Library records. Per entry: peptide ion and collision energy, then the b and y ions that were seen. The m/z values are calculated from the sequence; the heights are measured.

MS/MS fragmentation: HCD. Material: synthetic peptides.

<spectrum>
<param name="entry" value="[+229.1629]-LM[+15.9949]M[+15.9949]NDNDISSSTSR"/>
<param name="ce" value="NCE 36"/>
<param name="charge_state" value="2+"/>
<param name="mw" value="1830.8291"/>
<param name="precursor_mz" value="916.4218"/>
<masses>175.1190 262.1510 343.2543 363.1987 450.2307 490.2897 537.2627 624.2947 737.3788 866.3950 966.4487 1081.4756 1095.4648 1195.5186 1208.5488 1342.5540</masses>
<heights>220 90 549 60 70 90 100 160 999 70 639 90 100 150 20 20</heights>
<annotation>"y1" "y2" "b1" "y3" "y4" "b2" "y5" "y6" "y7" "b5" "y9" "y10" "b7" "y11" "b8" "y12"</annotation>
</spectrum>

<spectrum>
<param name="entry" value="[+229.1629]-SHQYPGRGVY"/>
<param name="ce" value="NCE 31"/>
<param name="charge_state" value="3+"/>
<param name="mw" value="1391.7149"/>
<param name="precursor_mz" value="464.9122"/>
<masses>182.0812 227.6342 291.6635 317.2022 324.6768 373.1952 454.2611 551.2936 582.3197 606.3278 648.3464 745.3831 811.4097 939.4683</masses>
<heights>60 50 390 50 80 50 470 60 200 30 999 30 170 30</heights>
<annotation>"y1" "b2 2+" "b3 2+" "b1" "y6 2+" "b4 2+" "b2" "y5" "b3" "b9 2+" "y6" "b4" "y7" "y8"</annotation>
</spectrum>

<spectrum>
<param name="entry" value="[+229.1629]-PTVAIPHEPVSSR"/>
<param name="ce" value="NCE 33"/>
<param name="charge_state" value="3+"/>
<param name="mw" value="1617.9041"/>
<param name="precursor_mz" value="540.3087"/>
<masses>175.1190 273.1557 349.1830 406.2065 428.2707 448.2514 454.7329 473.2896 511.2749 527.3391 537.8109 545.3042 598.3762 674.3468 711.4603 811.4057 908.4584</masses>
<heights>40 30 30 190 30 20 629 280 20 180 250 999 789 320 739 130 210</heights>
<annotation>"y1" "y5 2+" "y3" "y7 2+" "b2" "y4" "y8 2+" "b7 2+" "y9 2+" "b3" "b8 2+" "y5" "b4" "y6" "b5" "y7" "y8"</annotation>
</spectrum>

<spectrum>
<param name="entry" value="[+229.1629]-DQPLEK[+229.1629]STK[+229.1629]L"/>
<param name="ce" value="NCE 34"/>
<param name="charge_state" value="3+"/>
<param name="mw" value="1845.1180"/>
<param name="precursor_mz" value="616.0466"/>
<masses>345.1971 473.2557 489.3598 517.8524 570.3085 582.3737 585.3502 590.4075 628.8661 638.9156 677.4395 679.3900 683.3926 687.4421 751.4713 812.4351 1034.6974 1163.7400</masses>
<heights>999 659 120 450 60 150 190 160 90 70 220 50 110 849 390 160 40 20</heights>
<annotation>"b1" "b2" "y2" "y5 2+" "b3" "y6 2+" "b6 2+" "y3" "b7 2+" "y7 2+" "y4" "b8 2+" "b4" "y8 2+" "y9 2+" "b5" "y5" "y6"</annotation>
</spectrum>

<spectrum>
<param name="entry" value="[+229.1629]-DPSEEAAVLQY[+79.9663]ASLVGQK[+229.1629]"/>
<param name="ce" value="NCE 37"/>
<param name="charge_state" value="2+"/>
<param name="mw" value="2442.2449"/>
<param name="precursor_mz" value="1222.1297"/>
<masses>345.1971 376.2757 442.2499 504.3343 529.2819 561.3558 658.3245 660.4242 773.5082 787.3671 858.4042 860.5403 929.4413 931.5774 1028.5098 1141.5939 1174.6071 1269.6525 1415.7498</masses>
<heights>999 519 50 140 80 789 180 310 140 300 380 210 619 130 480 210 90 90 120</heights>
<annotation>"b1" "y1" "b2" "y2" "b3" "y3" "b4" "y4" "y5" "b5" "b6" "y6" "b7" "y7" "b8" "b9" "y8" "b10" "y10"</annotation>
</spectrum>

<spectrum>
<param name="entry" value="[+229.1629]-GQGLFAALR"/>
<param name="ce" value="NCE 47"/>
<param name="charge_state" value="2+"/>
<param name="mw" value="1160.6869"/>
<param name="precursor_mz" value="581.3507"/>
<masses>175.1190 287.1917 288.2030 359.2401 415.2502 430.2773 472.2717 577.3456 585.3558 690.4297 732.4242 747.4512 803.4613 874.4984 875.5098</masses>
<heights>999 160 90 80 170 70 609 60 799 10 450 50 220 60 40</heights>
<annotation>"y1" "b1" "y2" "y3" "b2" "y4" "b3" "y5" "b4" "y6" "b5" "y7" "b6" "b7" "y8"</annotation>
</spectrum>